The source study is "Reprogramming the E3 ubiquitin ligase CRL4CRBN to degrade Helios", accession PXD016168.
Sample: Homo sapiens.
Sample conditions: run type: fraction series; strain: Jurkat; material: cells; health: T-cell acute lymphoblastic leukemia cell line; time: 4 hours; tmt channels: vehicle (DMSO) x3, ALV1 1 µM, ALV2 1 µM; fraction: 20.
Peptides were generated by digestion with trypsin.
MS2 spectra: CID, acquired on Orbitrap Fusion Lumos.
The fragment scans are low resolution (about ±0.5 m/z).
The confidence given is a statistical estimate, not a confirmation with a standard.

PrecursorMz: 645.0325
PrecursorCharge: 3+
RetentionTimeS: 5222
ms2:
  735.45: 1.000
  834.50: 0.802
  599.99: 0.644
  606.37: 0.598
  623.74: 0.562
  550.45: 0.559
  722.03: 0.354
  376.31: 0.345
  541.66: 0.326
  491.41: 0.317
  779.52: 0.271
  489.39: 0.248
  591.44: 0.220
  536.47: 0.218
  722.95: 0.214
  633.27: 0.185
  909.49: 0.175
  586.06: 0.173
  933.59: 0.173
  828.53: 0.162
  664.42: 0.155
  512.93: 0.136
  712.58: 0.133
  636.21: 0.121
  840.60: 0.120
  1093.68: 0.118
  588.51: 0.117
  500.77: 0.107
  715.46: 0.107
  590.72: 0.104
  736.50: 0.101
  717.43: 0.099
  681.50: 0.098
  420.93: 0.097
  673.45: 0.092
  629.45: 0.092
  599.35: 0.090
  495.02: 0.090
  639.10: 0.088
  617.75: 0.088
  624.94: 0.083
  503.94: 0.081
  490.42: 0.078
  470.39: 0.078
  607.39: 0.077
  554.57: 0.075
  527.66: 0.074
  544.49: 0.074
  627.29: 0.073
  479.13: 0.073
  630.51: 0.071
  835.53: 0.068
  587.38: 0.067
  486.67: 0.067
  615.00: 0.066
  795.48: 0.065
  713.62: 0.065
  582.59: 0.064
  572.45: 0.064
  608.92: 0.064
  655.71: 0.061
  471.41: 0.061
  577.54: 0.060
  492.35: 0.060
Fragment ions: 376.31 is y1 +K[TMT6plex], 491.41 is y2 +D, 606.37 is y3 +D, 735.45 is y4 +E, 834.50 is y5 +V, 933.59 is y6 +V, 1093.68 is y7 +C[Carbamidomethyl], 471.41 is b2 +K[TMT6plex]L, 712.58 is b4 +QI, 840.60 is b5 +Q, 420.93 is b5^2+, 500.77 is b6^2+ +C[Carbamidomethyl], 550.45 is b7^2+ +V, 599.99 is b8^2+ +V, 664.42 is b9^2+ +E, 722.03 is b10^2+ +D, 717.43 is y4-H2O, 779.52 is b11^2+ or y11-H2O^2+, 639.10 is precursor-H2O^3+, 492.35 is y2 iso1, 607.39 is y3 iso1, 713.62 is b4 iso1, 736.50 is y4 iso1, 835.53 is y5 iso1
Top candidate: K[TMT6plex]LQIQC[Carbamidomethyl]VVEDDK[TMT6plex], 65%; else [TMT6plex]-KLQIQC[Carbamidomethyl]VVEDDK[TMT6plex], 30%
The doubt is over which residue is modified.
Measured neutral mass: 1932.076 Da